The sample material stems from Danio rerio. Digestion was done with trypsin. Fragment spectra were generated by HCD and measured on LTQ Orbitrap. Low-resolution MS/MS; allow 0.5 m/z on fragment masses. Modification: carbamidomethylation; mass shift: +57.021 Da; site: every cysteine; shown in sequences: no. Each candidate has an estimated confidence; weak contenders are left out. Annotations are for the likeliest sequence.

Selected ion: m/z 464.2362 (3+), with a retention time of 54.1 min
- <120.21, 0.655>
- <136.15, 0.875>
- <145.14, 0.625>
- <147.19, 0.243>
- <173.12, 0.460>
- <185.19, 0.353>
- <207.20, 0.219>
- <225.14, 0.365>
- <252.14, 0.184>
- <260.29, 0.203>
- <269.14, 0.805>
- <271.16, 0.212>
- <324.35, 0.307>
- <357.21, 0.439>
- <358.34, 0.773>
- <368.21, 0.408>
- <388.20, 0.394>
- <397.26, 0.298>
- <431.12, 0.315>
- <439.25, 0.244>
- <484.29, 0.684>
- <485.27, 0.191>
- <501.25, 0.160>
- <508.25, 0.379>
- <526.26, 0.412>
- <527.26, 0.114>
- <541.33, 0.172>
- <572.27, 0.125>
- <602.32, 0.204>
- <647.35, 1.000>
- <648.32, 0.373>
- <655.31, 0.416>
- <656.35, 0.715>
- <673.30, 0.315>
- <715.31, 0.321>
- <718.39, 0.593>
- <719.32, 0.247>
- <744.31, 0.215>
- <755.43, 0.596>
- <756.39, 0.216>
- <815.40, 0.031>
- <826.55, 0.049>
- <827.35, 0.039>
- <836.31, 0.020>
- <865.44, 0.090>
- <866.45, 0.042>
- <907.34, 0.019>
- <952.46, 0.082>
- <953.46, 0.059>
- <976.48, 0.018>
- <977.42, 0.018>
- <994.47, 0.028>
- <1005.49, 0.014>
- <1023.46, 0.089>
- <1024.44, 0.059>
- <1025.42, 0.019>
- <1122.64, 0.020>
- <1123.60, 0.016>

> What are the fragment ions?
147.19 -> y1, 260.29 -> y2, 397.26 -> y3, 484.29 -> y4, 647.35 -> y5, 324.35 -> y5^2+, 718.39 -> y6, 865.44 -> y7, 952.46 -> y8, 1023.46 -> y9, 1122.64 -> y10, 269.14 -> b2, 368.21 -> b3, 439.25 -> b4, 526.26 -> b5, 673.30 -> b6, 744.31 -> b7, 907.34 -> b8, 994.47 -> b9, 508.25 -> b5-H2O, 120.21 -> Imm-F, 136.15 -> Imm-Y, 485.27 -> y4 isotope, 527.26 -> b5 isotope, 648.32 -> y5 isotope, 719.32 -> y6 isotope, 866.45 -> y7 isotope, 953.46 -> y8 isotope, 1024.44 -> y9 isotope, 1123.60 -> y10 isotope

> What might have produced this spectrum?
{"MHVASFAYSHIK": 0.99}

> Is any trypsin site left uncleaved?
None.

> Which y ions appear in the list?
y1, y2, y3, y4, y5, y6, y7, y8, y9 and y10.